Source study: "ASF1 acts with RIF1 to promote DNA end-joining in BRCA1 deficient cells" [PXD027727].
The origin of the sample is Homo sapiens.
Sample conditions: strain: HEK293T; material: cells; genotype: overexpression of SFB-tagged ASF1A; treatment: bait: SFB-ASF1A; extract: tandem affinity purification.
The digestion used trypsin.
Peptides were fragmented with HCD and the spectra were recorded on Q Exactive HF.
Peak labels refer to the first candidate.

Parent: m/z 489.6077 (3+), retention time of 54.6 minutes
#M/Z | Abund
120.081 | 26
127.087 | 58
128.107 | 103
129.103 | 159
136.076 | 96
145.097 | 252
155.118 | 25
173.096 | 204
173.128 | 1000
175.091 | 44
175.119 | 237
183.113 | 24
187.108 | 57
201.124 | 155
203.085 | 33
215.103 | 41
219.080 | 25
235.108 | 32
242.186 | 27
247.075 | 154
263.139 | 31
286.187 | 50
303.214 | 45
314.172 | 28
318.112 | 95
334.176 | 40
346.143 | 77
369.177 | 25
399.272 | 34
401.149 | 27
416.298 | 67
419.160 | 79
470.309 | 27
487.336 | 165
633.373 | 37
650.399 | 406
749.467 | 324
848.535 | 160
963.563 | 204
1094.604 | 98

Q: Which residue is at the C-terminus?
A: Arginine (R)

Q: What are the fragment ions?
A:
175.119  y1
303.214  y2
416.298  y3
487.336  y4
650.399  y5
749.467  y6
848.535  y7
963.563  y8
1094.604  y9
201.124  b2
286.187  y2-NH3
399.272  y3-NH3
470.309  y4-NH3
633.373  y5-NH3
183.113  b2-H2O
173.128  a2
175.091  int(AM-CO)
187.108  int(DV-CO)
203.085  int(AM)
215.103  int(DV)
219.080  int(MD-CO)
235.108  int(YA)
242.186  int(LK)
247.075  int(MD)
263.139  int(VY)
314.172  int(DVV)
318.112  int(AMD)
334.176  int(VYA)
346.143  int(MDV)
419.160  int(TAMD)
136.076  Imm-Y

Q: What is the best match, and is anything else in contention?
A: TVTAMDVVYALKR
Chance of being right: 0.99
Other possibilities: none

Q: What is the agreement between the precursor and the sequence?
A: Against the calculated m/z of 489.6060, the error is +3.4 ppm.

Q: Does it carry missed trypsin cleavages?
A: 1: after K12.

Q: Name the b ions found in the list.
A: b2.